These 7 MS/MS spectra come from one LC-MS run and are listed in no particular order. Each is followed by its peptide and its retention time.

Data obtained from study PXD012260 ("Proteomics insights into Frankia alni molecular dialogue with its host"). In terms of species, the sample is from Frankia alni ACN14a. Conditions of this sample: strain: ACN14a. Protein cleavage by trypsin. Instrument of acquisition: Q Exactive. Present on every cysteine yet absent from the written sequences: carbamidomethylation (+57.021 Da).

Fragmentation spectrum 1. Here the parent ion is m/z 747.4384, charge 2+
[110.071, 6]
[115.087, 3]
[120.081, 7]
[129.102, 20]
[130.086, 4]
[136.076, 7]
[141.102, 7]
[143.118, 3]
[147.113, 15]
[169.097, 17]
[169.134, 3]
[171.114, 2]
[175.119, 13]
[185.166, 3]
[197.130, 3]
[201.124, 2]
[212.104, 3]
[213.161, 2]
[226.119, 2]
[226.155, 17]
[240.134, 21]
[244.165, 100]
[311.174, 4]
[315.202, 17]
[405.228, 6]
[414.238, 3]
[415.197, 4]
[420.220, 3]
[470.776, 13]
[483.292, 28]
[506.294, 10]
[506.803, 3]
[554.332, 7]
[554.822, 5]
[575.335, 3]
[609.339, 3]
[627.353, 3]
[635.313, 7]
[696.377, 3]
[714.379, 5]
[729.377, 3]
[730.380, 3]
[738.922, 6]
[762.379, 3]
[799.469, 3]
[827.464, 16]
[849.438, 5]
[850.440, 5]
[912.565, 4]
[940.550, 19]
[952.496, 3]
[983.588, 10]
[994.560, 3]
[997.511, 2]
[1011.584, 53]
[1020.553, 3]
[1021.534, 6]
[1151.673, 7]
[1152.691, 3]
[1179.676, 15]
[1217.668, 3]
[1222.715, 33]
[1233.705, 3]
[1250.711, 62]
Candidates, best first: {"REEVLSILAPAAPK": "very high, 99%"}
Peaks accounted for:
[110.071, 6] = ?
[115.087, 3] = ?
[120.081, 7] = ?
[129.102, 20] = y1-H2O
[130.086, 4] = y1-NH3
[136.076, 7] = ?
[141.102, 7] = AP-CO internal
[143.118, 3] = ?
[147.113, 15] = y1
[169.097, 17] = AP internal
[169.134, 3] = ?
[171.114, 2] = ?
[175.119, 13] = ?
[185.166, 3] = VL-CO internal
[197.130, 3] = ?
[201.124, 2] = LS internal
[212.104, 3] = ?
[213.161, 2] = VL internal
[226.119, 2] = ?
[226.155, 17] = y2-H2O
[240.134, 21] = APA internal
[244.165, 100] = y2
[311.174, 4] = APAA internal
[315.202, 17] = y3
[405.228, 6] = b7-H2O++
[414.238, 3] = b7++
[415.197, 4] = b3
[420.220, 3] = ?
[470.776, 13] = b8++
[483.292, 28] = y5
[506.294, 10] = b9++
[506.803, 3] = ?
[554.332, 7] = y6
[554.822, 5] = b10++
[575.335, 3] = ?
[609.339, 3] = b5-H2O
[627.353, 3] = b5
[635.313, 7] = ?
[696.377, 3] = b6-H2O
[714.379, 5] = b6
[729.377, 3] = ?
[730.380, 3] = ?
[738.922, 6] = p-NH3++
[762.379, 3] = ?
[799.469, 3] = a7
[827.464, 16] = b7
[849.438, 5] = ?
[850.440, 5] = ?
[912.565, 4] = ?
[940.550, 19] = b8
[952.496, 3] = ?
[983.588, 10] = a9
[994.560, 3] = b9-NH3
[997.511, 2] = ?
[1011.584, 53] = b9
[1020.553, 3] = ?
[1021.534, 6] = ?
[1151.673, 7] = a11
[1152.691, 3] = ?
[1179.676, 15] = b11
[1217.668, 3] = ?
[1222.715, 33] = a12
[1233.705, 3] = ?
[1250.711, 62] = b12
RT (min): 45.4

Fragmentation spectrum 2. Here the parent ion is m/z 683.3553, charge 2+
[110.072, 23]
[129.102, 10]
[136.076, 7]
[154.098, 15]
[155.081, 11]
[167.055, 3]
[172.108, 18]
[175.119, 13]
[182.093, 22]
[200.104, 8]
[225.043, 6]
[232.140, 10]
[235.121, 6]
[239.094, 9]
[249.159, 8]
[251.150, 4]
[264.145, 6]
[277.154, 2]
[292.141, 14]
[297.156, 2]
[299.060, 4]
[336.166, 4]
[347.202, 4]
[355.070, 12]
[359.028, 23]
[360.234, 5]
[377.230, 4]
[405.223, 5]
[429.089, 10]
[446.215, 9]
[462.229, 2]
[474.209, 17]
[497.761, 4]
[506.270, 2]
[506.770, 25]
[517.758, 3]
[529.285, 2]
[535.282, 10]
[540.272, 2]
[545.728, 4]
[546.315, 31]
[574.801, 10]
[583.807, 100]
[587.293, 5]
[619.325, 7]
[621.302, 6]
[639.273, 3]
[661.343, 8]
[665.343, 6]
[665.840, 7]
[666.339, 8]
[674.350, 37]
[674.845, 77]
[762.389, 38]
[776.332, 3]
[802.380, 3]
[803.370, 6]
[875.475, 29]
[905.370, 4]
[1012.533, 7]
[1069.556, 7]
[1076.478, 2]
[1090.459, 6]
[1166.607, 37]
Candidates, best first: {"QAPGHLTDWKGR": "very high, 99%"}
Peaks accounted for:
[110.072, 23] = Imm-H
[129.102, 10] = ?
[136.076, 7] = ?
[154.098, 15] = ?
[155.081, 11] = PG internal
[167.055, 3] = ?
[172.108, 18] = a2
[175.119, 13] = y1
[182.093, 22] = b2-H2O
[200.104, 8] = b2
[225.043, 6] = ?
[232.140, 10] = y2
[235.121, 6] = ?
[239.094, 9] = ?
[249.159, 8] = ?
[251.150, 4] = HL internal
[264.145, 6] = ?
[277.154, 2] = ?
[292.141, 14] = PGH internal
[297.156, 2] = b3
[299.060, 4] = ?
[336.166, 4] = b4-H2O
[347.202, 4] = ?
[355.070, 12] = ?
[359.028, 23] = ?
[360.234, 5] = y3
[377.230, 4] = ?
[405.223, 5] = PGHL internal
[429.089, 10] = ?
[446.215, 9] = ?
[462.229, 2] = ?
[474.209, 17] = b5-NH3
[497.761, 4] = y8-H2O++
[506.270, 2] = PGHLT internal
[506.770, 25] = y8++
[517.758, 3] = ?
[529.285, 2] = y4-NH3
[535.282, 10] = y9++
[540.272, 2] = ?
[545.728, 4] = ?
[546.315, 31] = y4
[574.801, 10] = y10-H2O++
[583.807, 100] = y10++
[587.293, 5] = b6-NH3
[619.325, 7] = y11++
[621.302, 6] = PGHLTD internal
[639.273, 3] = ?
[661.343, 8] = y5
[665.343, 6] = ?
[665.840, 7] = ?
[666.339, 8] = ?
[674.350, 37] = p-H2O++
[674.845, 77] = p-NH3++
[762.389, 38] = y6
[776.332, 3] = ?
[802.380, 3] = b8-H2O
[803.370, 6] = b8-NH3
[875.475, 29] = y7
[905.370, 4] = ?
[1012.533, 7] = y8
[1069.556, 7] = y9
[1076.478, 2] = ?
[1090.459, 6] = ?
[1166.607, 37] = y10
RT (min): 19.5

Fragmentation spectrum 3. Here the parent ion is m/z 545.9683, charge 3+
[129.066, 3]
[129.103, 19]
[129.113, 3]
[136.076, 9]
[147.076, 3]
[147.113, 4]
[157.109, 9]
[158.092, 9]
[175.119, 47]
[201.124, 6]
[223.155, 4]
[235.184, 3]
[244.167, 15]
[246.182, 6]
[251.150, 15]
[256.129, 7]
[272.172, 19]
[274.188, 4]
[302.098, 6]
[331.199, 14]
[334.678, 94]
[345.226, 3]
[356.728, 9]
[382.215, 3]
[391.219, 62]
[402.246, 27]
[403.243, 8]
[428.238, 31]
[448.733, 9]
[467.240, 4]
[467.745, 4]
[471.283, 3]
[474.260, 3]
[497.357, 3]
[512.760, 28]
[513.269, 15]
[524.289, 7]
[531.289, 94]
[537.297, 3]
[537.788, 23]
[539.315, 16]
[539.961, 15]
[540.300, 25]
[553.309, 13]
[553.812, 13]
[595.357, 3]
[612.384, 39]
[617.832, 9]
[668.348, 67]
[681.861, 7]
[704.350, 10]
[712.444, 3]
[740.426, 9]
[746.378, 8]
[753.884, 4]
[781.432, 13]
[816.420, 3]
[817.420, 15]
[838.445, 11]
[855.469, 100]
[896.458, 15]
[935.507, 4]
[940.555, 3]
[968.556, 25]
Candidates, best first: {"RKVLDGADLHEQVR": "very high, 99%"}
Peaks accounted for:
[129.066, 3] = GA internal
[129.103, 19] = ?
[129.113, 3] = a1
[136.076, 9] = ?
[147.076, 3] = ?
[147.113, 4] = ?
[157.109, 9] = y1-H2O
[158.092, 9] = y1-NH3
[175.119, 47] = y1
[201.124, 6] = ?
[223.155, 4] = LH-CO internal
[235.184, 3] = ?
[244.167, 15] = ?
[246.182, 6] = ?
[251.150, 15] = LH internal
[256.129, 7] = ?
[272.172, 19] = ?
[274.188, 4] = y2
[302.098, 6] = ?
[331.199, 14] = ?
[334.678, 94] = y5++
[345.226, 3] = ?
[356.728, 9] = ?
[382.215, 3] = y6-H2O++
[391.219, 62] = y6++
[402.246, 27] = y3
[403.243, 8] = ?
[428.238, 31] = b8++
[448.733, 9] = y7++
[467.240, 4] = ?
[467.745, 4] = ?
[471.283, 3] = ?
[474.260, 3] = ?
[497.357, 3] = b4
[512.760, 28] = y9++
[513.269, 15] = ?
[524.289, 7] = ?
[531.289, 94] = y4
[537.297, 3] = ?
[537.788, 23] = ?
[539.315, 16] = ?
[539.961, 15] = p-H2O+++
[540.300, 25] = p-H2O+++ iso1
[553.309, 13] = b10++
[553.812, 13] = b10++ iso1
[595.357, 3] = b5-NH3
[612.384, 39] = b5
[617.832, 9] = b11++
[668.348, 67] = y5
[681.861, 7] = b12++
[704.350, 10] = ?
[712.444, 3] = ?
[740.426, 9] = ?
[746.378, 8] = ?
[753.884, 4] = ?
[781.432, 13] = y6
[816.420, 3] = ?
[817.420, 15] = ?
[838.445, 11] = b8-NH3
[855.469, 100] = b8
[896.458, 15] = y7
[935.507, 4] = ?
[940.555, 3] = a9
[968.556, 25] = b9
RT (min): 19.3

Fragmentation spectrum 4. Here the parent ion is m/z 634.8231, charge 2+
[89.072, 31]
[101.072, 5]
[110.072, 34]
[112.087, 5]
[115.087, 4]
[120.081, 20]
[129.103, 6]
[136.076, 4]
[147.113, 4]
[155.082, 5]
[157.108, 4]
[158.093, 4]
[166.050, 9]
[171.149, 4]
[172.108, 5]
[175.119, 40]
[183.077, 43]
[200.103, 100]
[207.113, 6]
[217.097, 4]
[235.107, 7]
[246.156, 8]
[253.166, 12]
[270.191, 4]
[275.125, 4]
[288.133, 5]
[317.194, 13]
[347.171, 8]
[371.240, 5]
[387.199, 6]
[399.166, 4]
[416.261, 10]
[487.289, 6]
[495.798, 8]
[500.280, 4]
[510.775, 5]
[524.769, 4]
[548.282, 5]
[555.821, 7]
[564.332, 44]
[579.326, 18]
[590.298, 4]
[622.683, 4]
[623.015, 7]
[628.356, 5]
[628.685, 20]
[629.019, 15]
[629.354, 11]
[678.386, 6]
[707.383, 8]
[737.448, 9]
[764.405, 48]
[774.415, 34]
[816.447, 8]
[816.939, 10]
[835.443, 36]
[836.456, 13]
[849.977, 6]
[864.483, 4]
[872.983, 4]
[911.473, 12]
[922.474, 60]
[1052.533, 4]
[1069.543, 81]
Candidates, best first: {"AQFSAGQYVAAR": "very high, 99%"}
Peaks accounted for:
[89.072, 31] = ?
[101.072, 5] = Imm-Q
[110.072, 34] = ?
[112.087, 5] = Imm-R-NH3
[115.087, 4] = ?
[120.081, 20] = Imm-F
[129.103, 6] = ?
[136.076, 4] = Imm-Y
[147.113, 4] = ?
[155.082, 5] = ?
[157.108, 4] = y1-H2O
[158.093, 4] = y1-NH3
[166.050, 9] = ?
[171.149, 4] = ?
[172.108, 5] = a2
[175.119, 40] = y1
[183.077, 43] = b2-NH3
[200.103, 100] = b2
[207.113, 6] = FS-CO internal
[217.097, 4] = FS-H2O internal
[235.107, 7] = FS internal
[246.156, 8] = y2
[253.166, 12] = ?
[270.191, 4] = ?
[275.125, 4] = ?
[288.133, 5] = ?
[317.194, 13] = y3
[347.171, 8] = b3
[371.240, 5] = ?
[387.199, 6] = ?
[399.166, 4] = ?
[416.261, 10] = y4
[487.289, 6] = ?
[495.798, 8] = ?
[500.280, 4] = ?
[510.775, 5] = ?
[524.769, 4] = ?
[548.282, 5] = ?
[555.821, 7] = ?
[564.332, 44] = ?
[579.326, 18] = y5
[590.298, 4] = y11-H2O++
[622.683, 4] = ?
[623.015, 7] = ?
[628.356, 5] = ?
[628.685, 20] = ?
[629.019, 15] = ?
[629.354, 11] = ?
[678.386, 6] = ?
[707.383, 8] = y6
[737.448, 9] = ?
[764.405, 48] = y7
[774.415, 34] = ?
[816.447, 8] = ?
[816.939, 10] = ?
[835.443, 36] = y8
[836.456, 13] = ?
[849.977, 6] = ?
[864.483, 4] = ?
[872.983, 4] = ?
[911.473, 12] = ?
[922.474, 60] = y9
[1052.533, 4] = ?
[1069.543, 81] = y10
RT (min): 32.6

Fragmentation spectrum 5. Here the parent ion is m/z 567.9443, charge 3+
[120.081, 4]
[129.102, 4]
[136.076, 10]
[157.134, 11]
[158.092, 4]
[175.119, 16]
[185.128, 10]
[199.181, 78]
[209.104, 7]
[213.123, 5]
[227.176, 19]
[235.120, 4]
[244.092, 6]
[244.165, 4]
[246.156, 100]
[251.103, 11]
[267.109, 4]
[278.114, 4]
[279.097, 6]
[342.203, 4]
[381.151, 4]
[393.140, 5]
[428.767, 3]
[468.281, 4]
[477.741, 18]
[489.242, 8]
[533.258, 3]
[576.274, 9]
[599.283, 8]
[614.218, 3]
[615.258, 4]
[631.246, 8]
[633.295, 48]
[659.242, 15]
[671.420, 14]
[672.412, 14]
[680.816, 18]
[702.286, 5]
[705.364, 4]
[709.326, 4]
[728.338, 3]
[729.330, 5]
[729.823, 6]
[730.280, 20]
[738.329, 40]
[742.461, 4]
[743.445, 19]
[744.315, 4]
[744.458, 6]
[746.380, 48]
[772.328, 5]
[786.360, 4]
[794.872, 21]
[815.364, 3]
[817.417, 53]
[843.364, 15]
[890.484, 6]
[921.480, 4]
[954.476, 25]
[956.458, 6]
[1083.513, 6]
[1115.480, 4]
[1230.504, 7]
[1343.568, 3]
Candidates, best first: {"ILDYNEHALGSGADAR": "very high, 99%"}
Peaks accounted for:
[120.081, 4] = ?
[129.102, 4] = ?
[136.076, 10] = Imm-Y
[157.134, 11] = AL-CO internal
[158.092, 4] = y1-NH3
[175.119, 16] = y1
[185.128, 10] = AL internal
[199.181, 78] = a2
[209.104, 7] = HA internal
[213.123, 5] = ?
[227.176, 19] = b2
[235.120, 4] = ?
[244.092, 6] = NE internal
[244.165, 4] = ?
[246.156, 100] = y2
[251.103, 11] = DY-CO internal
[267.109, 4] = EH internal
[278.114, 4] = YN internal
[279.097, 6] = DY internal
[342.203, 4] = b3
[381.151, 4] = NEH internal
[393.140, 5] = DYN internal
[428.767, 3] = ?
[468.281, 4] = ?
[477.741, 18] = y10++
[489.242, 8] = y5
[533.258, 3] = y11-H2O++
[576.274, 9] = y6
[599.283, 8] = y12++
[614.218, 3] = ?
[615.258, 4] = ?
[631.246, 8] = ?
[633.295, 48] = y7
[659.242, 15] = ?
[671.420, 14] = ?
[672.412, 14] = ?
[680.816, 18] = y13++
[702.286, 5] = ?
[705.364, 4] = ?
[709.326, 4] = ?
[728.338, 3] = ?
[729.330, 5] = y14-H2O++
[729.823, 6] = y14-NH3++
[730.280, 20] = ?
[738.329, 40] = y14++
[742.461, 4] = ?
[743.445, 19] = ?
[744.315, 4] = ?
[744.458, 6] = ?
[746.380, 48] = y8
[772.328, 5] = ?
[786.360, 4] = y15-NH3++
[794.872, 21] = y15++
[815.364, 3] = ?
[817.417, 53] = y9
[843.364, 15] = ?
[890.484, 6] = ?
[921.480, 4] = ?
[954.476, 25] = y10
[956.458, 6] = ?
[1083.513, 6] = y11
[1115.480, 4] = ?
[1230.504, 7] = ?
[1343.568, 3] = ?
RT (min): 31.6

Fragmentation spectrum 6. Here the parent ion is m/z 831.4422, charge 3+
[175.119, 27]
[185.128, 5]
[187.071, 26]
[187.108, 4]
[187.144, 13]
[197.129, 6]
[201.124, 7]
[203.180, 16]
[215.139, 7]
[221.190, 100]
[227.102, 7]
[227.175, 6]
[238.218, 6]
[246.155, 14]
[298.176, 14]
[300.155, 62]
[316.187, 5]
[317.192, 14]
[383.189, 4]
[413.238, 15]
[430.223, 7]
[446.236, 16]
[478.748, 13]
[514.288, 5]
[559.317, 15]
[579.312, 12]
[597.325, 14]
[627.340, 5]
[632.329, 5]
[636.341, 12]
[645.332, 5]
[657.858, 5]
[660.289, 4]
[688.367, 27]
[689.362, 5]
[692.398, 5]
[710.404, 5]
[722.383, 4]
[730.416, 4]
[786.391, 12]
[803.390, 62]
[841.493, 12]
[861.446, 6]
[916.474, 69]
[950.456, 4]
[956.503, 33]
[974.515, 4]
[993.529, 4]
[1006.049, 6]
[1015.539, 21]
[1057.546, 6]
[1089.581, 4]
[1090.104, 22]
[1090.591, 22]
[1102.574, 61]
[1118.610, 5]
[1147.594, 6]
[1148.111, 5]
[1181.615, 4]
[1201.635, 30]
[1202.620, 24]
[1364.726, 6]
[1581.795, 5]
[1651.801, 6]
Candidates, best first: {"DALITTLIADTYVSVIDELEAAR": "very high, 99%"}
Peaks accounted for:
[175.119, 27] = y1
[185.128, 5] = AL internal
[187.071, 26] = b2
[187.108, 4] = VS internal
[187.144, 13] = IT-CO internal
[197.129, 6] = IT-H2O internal
[201.124, 7] = ?
[203.180, 16] = ?
[215.139, 7] = IT internal
[221.190, 100] = ?
[227.102, 7] = ?
[227.175, 6] = LI internal
[238.218, 6] = ?
[246.155, 14] = y2
[298.176, 14] = ITT-H2O internal
[300.155, 62] = b3
[316.187, 5] = ITT internal
[317.192, 14] = y3
[383.189, 4] = ?
[413.238, 15] = b4
[430.223, 7] = ?
[446.236, 16] = y4
[478.748, 13] = ?
[514.288, 5] = b5
[559.317, 15] = y5
[579.312, 12] = ?
[597.325, 14] = b6-H2O
[627.340, 5] = ?
[632.329, 5] = ?
[636.341, 12] = ?
[645.332, 5] = ?
[657.858, 5] = ?
[660.289, 4] = ?
[688.367, 27] = y6
[689.362, 5] = ?
[692.398, 5] = ?
[710.404, 5] = b7-H2O
[722.383, 4] = ?
[730.416, 4] = ?
[786.391, 12] = ?
[803.390, 62] = y7
[841.493, 12] = b8
[861.446, 6] = ?
[916.474, 69] = y8
[950.456, 4] = ?
[956.503, 33] = ?
[974.515, 4] = ?
[993.529, 4] = ?
[1006.049, 6] = ?
[1015.539, 21] = y9
[1057.546, 6] = ?
[1089.581, 4] = ?
[1090.104, 22] = ?
[1090.591, 22] = ?
[1102.574, 61] = y10
[1118.610, 5] = ?
[1147.594, 6] = ?
[1148.111, 5] = ?
[1181.615, 4] = ?
[1201.635, 30] = y11
[1202.620, 24] = ?
[1364.726, 6] = ?
[1581.795, 5] = ?
[1651.801, 6] = y15
RT (min): 61.0

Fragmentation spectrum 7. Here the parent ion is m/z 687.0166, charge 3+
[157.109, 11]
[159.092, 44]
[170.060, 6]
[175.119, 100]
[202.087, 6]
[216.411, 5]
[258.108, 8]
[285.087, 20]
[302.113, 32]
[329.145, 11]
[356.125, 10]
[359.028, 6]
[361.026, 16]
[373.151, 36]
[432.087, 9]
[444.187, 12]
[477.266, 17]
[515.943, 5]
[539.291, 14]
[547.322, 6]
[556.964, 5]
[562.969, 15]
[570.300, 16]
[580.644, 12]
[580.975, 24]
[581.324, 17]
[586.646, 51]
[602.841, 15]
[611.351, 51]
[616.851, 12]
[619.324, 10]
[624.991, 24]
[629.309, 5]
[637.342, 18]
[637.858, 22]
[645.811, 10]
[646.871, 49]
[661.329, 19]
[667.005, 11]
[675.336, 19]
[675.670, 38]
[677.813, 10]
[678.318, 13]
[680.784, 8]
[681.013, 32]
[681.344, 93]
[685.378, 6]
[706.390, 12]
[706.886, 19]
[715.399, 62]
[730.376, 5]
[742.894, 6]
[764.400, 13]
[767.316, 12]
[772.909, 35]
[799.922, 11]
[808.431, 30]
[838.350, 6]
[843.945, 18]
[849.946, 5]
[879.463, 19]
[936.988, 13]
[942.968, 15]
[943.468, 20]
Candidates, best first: {"WDAAADHAGAAAAAPARPGRR": "very high, 99%"}
Peaks accounted for:
[157.109, 11] = y1-H2O
[159.092, 44] = Imm-W
[170.060, 6] = ?
[175.119, 100] = y1
[202.087, 6] = ?
[216.411, 5] = ?
[258.108, 8] = DAA internal
[285.087, 20] = ?
[302.113, 32] = b2
[329.145, 11] = DAAA internal
[356.125, 10] = ?
[359.028, 6] = ?
[361.026, 16] = ?
[373.151, 36] = b3
[432.087, 9] = ?
[444.187, 12] = b4
[477.266, 17] = ?
[515.943, 5] = ?
[539.291, 14] = ?
[547.322, 6] = y11++
[556.964, 5] = ?
[562.969, 15] = y18+++
[570.300, 16] = ?
[580.644, 12] = ?
[580.975, 24] = ?
[581.324, 17] = ?
[586.646, 51] = y19+++
[602.841, 15] = y13-NH3++
[611.351, 51] = y13++
[616.851, 12] = ?
[619.324, 10] = ?
[624.991, 24] = y20+++
[629.309, 5] = ?
[637.342, 18] = ?
[637.858, 22] = ?
[645.811, 10] = ?
[646.871, 49] = y14++
[661.329, 19] = ?
[667.005, 11] = ?
[675.336, 19] = ?
[675.670, 38] = ?
[677.813, 10] = ?
[678.318, 13] = ?
[680.784, 8] = ?
[681.013, 32] = p-H2O+++
[681.344, 93] = p-NH3+++
[685.378, 6] = ?
[706.390, 12] = ?
[706.886, 19] = y15-NH3++
[715.399, 62] = y15++
[730.376, 5] = ?
[742.894, 6] = ?
[764.400, 13] = y16-NH3++
[767.316, 12] = b7
[772.909, 35] = y16++
[799.922, 11] = y17-NH3++
[808.431, 30] = y17++
[838.350, 6] = b8
[843.945, 18] = y18++
[849.946, 5] = ?
[879.463, 19] = y19++
[936.988, 13] = y20++
[942.968, 15] = b20++
[943.468, 20] = b20++ iso1
RT (min): 17.9